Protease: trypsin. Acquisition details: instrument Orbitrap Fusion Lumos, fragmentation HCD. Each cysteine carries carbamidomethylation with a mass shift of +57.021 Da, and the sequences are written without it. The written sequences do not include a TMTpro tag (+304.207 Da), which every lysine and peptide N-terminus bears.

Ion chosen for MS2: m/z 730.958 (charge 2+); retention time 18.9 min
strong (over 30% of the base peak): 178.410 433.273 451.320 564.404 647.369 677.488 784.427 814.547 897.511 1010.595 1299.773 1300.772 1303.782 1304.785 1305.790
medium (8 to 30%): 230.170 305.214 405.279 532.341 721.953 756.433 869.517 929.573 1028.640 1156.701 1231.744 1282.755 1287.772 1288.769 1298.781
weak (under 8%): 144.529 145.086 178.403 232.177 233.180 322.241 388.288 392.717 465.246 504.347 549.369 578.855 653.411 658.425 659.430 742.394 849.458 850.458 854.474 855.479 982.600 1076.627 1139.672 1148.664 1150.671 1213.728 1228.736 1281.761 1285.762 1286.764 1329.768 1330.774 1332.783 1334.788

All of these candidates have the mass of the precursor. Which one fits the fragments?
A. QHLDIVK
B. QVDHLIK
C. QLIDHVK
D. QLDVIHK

B - QVDHLIK. Matches (b and y ions) = 4 for A, 13 for B, 5 for C and 4 for D.

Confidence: 99%
Ions assigned: 451.320 -> y1, 564.404 -> y2, 677.488 -> y3, 814.547 -> y4, 929.573 -> y5, 1028.640 -> y6, 433.273 -> b1, 532.341 -> b2, 647.369 -> b3, 784.427 -> b4, 392.717 -> b4++, 897.511 -> b5, 1010.595 -> b6, 405.279 -> a1, 504.347 -> a2, 756.433 -> a4, 869.517 -> a5, 982.600 -> a6, 721.953 -> precursor-H2O++, 465.246 -> internal VDHL, 305.214 -> tag ion